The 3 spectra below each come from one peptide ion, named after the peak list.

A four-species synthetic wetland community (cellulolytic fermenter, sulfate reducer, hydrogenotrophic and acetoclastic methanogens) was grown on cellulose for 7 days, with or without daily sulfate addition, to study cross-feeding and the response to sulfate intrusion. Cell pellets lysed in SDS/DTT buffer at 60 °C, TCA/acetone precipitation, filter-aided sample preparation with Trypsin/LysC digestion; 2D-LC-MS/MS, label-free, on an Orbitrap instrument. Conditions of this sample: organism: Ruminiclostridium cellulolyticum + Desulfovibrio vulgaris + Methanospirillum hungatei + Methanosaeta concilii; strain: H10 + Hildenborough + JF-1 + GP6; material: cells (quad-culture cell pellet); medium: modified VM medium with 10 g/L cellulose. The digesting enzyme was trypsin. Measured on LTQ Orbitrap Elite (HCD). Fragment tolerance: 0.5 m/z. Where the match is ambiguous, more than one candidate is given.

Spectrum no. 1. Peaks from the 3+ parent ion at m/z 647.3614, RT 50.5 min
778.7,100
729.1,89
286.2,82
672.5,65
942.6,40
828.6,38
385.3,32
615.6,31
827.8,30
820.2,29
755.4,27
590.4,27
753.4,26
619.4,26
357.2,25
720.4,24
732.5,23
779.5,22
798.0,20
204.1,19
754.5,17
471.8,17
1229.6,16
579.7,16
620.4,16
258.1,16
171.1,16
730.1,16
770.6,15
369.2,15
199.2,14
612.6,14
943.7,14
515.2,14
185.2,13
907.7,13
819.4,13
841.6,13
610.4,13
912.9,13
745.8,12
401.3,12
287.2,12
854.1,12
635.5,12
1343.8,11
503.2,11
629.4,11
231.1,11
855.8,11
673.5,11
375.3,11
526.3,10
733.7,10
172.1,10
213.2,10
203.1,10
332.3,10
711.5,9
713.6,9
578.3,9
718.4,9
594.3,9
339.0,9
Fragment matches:
* 204.1 = y_2
* 258.1 = a_3
* 286.2 = b_3
* 332.3 = y_3
* 357.2 = a_4
* 385.3 = b_4
* 471.8 = y_9^2+
* 615.6 = y_12^2+
* 619.4 = y_6
* 672.5 = y_13^2+
* 711.5 = b_7
* 729.1 = y_14^2+
* 732.5 = y_7
* 733.7 = y_7 isotope
* 778.7 = y_15^2+
* 827.8 = y_16^2+
* 912.9 = y_18^2+
* 942.6 = y_9
* 943.7 = y_9 isotope
* 1229.6 = y_12
* 1343.8 = y_13
Top hit: DGLVVLNGDDPLLSSLKGK
Estimated confidence: almost certain, 99%

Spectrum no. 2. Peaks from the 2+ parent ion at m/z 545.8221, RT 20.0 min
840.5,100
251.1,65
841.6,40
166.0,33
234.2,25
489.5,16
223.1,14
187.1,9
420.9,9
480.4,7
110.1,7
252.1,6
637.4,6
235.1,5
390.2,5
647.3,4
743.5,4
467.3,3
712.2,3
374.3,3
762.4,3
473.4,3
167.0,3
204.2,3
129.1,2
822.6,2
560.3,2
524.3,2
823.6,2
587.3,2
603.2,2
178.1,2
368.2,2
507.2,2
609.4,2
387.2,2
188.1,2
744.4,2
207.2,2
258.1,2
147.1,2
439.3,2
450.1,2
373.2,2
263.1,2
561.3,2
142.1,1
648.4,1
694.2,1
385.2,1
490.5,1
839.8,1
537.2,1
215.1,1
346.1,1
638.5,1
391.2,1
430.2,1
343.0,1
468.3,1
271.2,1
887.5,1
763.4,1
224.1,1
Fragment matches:
* 110.1 = imm. H
* 129.1 = y_1-18
* 187.1 = y_2-17
* 204.2 = y_2
* 223.1 = a_2
* 234.2 = b_2-17
* 251.1 = b_2
* 374.3 = y_4
* 420.9 = y_9^2+
* 473.4 = y_5
* 489.5 = y_10^2+
* 587.3 = y_6
* 743.5 = y_8
* 744.4 = y_8 isotope
* 822.6 = y_9-18
* 840.5 = y_9
* 841.6 = y_9 isotope
Top hit: IHPGVNVGIGK
Estimated confidence: almost certain, 99%

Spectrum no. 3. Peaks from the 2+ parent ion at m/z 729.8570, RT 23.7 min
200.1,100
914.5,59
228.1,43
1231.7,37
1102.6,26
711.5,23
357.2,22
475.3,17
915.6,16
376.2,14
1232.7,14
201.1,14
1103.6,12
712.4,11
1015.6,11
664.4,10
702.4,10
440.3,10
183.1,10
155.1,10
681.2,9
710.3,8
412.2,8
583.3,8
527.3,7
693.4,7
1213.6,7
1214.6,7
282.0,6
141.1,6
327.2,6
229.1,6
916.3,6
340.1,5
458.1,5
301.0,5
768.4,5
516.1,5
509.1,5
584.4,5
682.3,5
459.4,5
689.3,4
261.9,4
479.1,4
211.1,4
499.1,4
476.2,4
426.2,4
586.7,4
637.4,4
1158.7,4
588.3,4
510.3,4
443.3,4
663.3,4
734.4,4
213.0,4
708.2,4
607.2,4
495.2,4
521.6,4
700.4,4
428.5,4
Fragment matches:
* 200.1 = a_2
* 211.1 = b_2-17
* 228.1 = b_2
* 357.2 = b_3
* 376.2 = y_3
* 426.2 = b_4-18
* 475.3 = y_4
* 476.2 = y_4 isotope
* 527.3 = b_5-18
* 588.3 = y_5
* 702.4 = y_6
* 914.5 = y_8
* 915.6 = y_8 isotope
* 1015.6 = y_9
* 1102.6 = y_10
* 1103.6 = y_10 isotope
* 1213.6 = y_11-18
* 1231.7 = y_11
* 1232.7 = y_11 isotope
Top hit: NIESTPDNIVNDK
Estimated confidence: almost certain, 99%